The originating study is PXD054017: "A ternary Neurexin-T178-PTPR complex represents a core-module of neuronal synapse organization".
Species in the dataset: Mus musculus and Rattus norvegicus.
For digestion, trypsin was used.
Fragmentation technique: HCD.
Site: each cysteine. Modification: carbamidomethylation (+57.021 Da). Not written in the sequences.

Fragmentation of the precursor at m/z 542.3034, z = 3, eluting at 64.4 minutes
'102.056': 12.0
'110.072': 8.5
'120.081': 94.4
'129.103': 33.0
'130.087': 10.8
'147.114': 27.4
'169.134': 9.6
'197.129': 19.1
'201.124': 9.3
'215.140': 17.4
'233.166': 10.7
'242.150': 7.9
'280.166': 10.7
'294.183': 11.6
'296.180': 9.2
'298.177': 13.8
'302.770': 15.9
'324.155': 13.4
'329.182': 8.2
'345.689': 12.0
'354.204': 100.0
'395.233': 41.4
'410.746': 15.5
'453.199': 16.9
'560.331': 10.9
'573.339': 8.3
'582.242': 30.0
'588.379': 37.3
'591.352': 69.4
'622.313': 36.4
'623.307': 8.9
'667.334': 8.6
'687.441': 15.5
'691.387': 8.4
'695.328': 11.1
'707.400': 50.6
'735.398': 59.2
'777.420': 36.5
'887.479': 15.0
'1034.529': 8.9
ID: FGFRNIIADPVTFK
Estimated confidence: 0.99
Modifications: none | Calculated mass: 1623.8773 Da | Share of listed intensity explained: 58% | Bond coverage: 7 of 13 | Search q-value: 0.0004 | Neutral mass: 1623.888 Da | Residues whose order the peaks leave open: F1-N5, A8-D9, P10-V11
Fragment annotation:
  147.114 y1
  294.183 y2
  395.233 y3
  591.352 y5
  296.180 y5 2+
  777.420 y7
  622.313 b5
  735.398 b6
  129.103 y1-H2O
  130.087 y1-NH3
  573.339 y5-H2O
  707.400 a6
  169.134 internal PV-CO
  197.129 internal PV
  201.124 internal VT
  280.166 internal PVT-H2O
  298.177 internal PVT
  120.081 imm(F)